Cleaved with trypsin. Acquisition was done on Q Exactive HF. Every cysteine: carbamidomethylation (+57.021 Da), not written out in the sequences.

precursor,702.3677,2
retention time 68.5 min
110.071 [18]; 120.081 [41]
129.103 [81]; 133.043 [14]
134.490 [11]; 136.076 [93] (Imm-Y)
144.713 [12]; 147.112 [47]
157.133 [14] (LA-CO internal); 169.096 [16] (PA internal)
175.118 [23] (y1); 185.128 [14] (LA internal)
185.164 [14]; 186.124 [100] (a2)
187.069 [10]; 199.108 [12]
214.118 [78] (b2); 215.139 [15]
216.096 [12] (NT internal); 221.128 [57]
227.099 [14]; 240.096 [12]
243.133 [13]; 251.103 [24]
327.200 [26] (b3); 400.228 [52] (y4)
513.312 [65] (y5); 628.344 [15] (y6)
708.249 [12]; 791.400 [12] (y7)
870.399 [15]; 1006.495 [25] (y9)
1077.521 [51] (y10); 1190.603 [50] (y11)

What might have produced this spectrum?
NVLANTYDIPAGR, probability 99%

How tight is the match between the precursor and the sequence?
Calculation gives m/z 702.3675, hence an error of +0.3 ppm.

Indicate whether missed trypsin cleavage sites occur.
None.